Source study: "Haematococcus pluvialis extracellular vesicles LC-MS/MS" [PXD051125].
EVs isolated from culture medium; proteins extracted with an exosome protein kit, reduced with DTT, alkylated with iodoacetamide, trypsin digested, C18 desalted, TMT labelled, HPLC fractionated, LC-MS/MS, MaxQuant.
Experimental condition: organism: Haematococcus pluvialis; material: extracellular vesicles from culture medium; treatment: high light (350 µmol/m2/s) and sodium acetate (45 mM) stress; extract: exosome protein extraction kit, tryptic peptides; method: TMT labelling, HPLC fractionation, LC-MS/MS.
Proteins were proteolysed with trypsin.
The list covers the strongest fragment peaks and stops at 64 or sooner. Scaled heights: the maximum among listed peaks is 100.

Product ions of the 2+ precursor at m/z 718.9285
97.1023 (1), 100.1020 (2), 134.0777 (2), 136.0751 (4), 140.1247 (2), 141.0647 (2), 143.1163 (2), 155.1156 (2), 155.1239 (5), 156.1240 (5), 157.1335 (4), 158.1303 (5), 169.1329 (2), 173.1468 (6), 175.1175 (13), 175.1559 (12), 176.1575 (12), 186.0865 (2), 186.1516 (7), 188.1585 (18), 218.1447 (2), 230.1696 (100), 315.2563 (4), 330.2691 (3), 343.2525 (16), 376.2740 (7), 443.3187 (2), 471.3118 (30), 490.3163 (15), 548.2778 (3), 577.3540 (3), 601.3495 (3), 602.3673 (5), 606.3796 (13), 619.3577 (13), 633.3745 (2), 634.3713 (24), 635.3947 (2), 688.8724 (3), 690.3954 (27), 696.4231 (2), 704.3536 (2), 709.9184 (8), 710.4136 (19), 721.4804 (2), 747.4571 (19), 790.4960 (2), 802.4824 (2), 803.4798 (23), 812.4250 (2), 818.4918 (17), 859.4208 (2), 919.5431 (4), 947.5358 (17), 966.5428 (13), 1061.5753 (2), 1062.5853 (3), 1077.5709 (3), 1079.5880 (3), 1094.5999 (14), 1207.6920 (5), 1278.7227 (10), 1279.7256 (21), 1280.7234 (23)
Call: [+229.1629]-LQYLAENK[+229.1629]
ID confidence: 99%
Precursor error: -1.1 ppm; Bonds covered: 7 of 7; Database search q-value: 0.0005; Source protein: Uncharacterized protein (HaLaN_20194, A0A699ZWR2); Location: 22-29; Order taken from the database: none
Identified fragments: {"136.08": "imm(Y)", "230.17": "intact tag", "315.26": "a1", "343.25": "b1", "376.27": "y1", "443.32": "a2", "471.31": "b2", "490.32": "y2", "601.35": "y3-H2O", "606.38": "a3", "619.36": "y3", "634.37": "b3", "690.40": "y4", "709.92": "precursor-H2O++", "710.41": "precursor-NH3++", "747.46": "b4", "790.50": "a5", "803.48": "y5", "818.49": "b5", "919.54": "a6", "947.54": "b6", "966.54": "y6", "1061.58": "b7", "1062.59": "b7 M+1", "1077.57": "y7-NH3", "1094.60": "y7"}